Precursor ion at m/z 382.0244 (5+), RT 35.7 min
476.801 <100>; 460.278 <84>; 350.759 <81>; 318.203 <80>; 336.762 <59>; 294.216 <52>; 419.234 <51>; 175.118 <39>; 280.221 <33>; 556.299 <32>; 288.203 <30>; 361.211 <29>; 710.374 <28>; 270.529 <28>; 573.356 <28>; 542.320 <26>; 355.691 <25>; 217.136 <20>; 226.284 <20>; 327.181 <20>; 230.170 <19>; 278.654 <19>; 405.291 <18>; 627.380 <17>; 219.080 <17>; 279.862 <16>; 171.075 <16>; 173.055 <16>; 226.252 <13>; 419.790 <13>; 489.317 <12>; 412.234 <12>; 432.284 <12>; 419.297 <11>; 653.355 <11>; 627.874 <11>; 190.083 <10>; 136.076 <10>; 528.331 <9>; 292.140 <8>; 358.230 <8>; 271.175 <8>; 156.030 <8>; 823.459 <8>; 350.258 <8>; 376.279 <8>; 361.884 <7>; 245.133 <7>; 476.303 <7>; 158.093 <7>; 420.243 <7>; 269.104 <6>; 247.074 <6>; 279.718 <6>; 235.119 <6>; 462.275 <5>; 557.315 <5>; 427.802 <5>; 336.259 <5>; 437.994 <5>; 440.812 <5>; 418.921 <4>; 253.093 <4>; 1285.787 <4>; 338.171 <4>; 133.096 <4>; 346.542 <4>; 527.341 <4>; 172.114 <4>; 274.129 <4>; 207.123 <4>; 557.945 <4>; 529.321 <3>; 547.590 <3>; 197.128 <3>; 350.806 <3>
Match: (tmt)-K(tmt)LHDMLGPHMLR, probability 0.99
Chemical formula: C79[13C]8H146N22[15N]2O19S2; Explained intensity: 54%; Backbone bonds with an ion: 10 of 11; From protein: Chromodomain-helicase-DNA-binding protein 4 (CHD4, Q14839); Organism: Homo sapiens; Observed mass: 1905.086 Da; Order not fixed by the main ion series: H9-M10
Identified fragments: 158.093: y1-17; 175.118: y1; 207.123: PH-28 internal; 217.136: ML-28 internal; 219.080: DM-28 internal; 230.170: cleaved tag; 235.119: PH internal; 245.133: ML internal; 247.074: DM internal; 253.093: HD internal; 269.104: HM internal; 271.175: y2-17; 278.654: y4(2+); 279.862: b3(3+); 288.203: y2; 292.140: GPH internal; 294.216: b1(2+); 318.203: b4(3+); 327.181: y5(2+); 350.759: b2(2+); 355.691: y6(2+); 361.884: b5(3+); 412.234: y7(2+); 476.801: b4(2+); 542.320: b5(2+); 556.299: y4; 627.380: b7(2+); 653.355: y5; 710.374: y6; 823.459: y7

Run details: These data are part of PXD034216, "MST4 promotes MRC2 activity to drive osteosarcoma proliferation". This sample is of Homo sapiens origin. Conditions of this sample: strain: SaOS-2; material: osteosarcoma cells; tmt mix: MST4 overexpression and empty vector control, three replicates each. Protease: trypsin. Tandem mass spectra were obtained on Orbitrap Fusion by means of HCD fragmentation.